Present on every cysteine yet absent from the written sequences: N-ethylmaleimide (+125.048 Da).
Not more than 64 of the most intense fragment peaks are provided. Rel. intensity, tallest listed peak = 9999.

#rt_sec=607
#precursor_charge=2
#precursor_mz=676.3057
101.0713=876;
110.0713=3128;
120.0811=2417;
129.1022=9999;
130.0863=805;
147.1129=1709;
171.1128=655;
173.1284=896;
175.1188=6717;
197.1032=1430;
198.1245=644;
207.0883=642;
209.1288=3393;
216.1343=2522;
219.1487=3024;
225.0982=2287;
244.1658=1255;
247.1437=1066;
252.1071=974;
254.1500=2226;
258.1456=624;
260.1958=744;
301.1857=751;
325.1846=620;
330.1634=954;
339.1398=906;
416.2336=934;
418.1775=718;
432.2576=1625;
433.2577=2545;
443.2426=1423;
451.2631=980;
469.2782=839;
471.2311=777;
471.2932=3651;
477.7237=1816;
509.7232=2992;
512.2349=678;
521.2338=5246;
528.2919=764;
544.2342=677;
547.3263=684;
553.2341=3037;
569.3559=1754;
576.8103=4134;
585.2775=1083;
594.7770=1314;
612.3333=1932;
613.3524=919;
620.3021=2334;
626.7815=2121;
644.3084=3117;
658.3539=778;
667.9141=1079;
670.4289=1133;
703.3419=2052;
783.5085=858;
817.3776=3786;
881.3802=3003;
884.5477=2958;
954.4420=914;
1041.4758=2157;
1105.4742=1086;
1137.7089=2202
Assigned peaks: 110.07 = H immonium; 120.08 = F immonium; 175.12 = y1; 219.15 = a2; 247.14 = b2; 339.14 = int SHN; 418.18 = int NM(+15.99)VG; 443.24 = a4; 471.23 = b4; 477.72 = y9-CH4SO^2; 509.72 = y9^2; 521.23 = y5; 544.23 = y10-H2O^2; 553.23 = y10^2; 585.28 = b5; 594.78 = y11-CH4SO^2; 620.30 = y6; 626.78 = y11^2; 644.31 = precursor-CH4SO^2; 703.34 = y7-CH4SO; 817.38 = y8-CH4SO; 881.38 = y8; 954.44 = y9-CH4SO; 1041.48 = y10-CH4SO; 1105.47 = y10
Candidate: VFSHNM(+15.99)VGSSDR
Match probability: 0.99
Mods: oxidation on M6
Theoretical neutral mass: 1350.5986 Da
Error: -1.3 ppm
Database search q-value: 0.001
Source protein: Myosin-binding protein C, cardiac-type (Mybpc3, P56741)
Position in protein: 1139-1150
Taxon: Rattus norvegicus
Measured neutral mass: 1350.597 Da

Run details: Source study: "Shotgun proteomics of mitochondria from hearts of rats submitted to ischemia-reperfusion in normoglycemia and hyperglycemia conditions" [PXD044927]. Sample origin: Rattus norvegicus. Study of how hyperglycemia affects heart sensitivity to ischemia-reperfusion. Isolated rat hearts were perfused ex vivo with normoglycemic or hyperglycemic Krebs-Henseleit buffer and submitted to ischemia-reperfusion, and cardiac mitochondria were analysed by label-free shotgun proteomics. The proteins were cleaved with trypsin. MS/MS acquired on Q Exactive HF.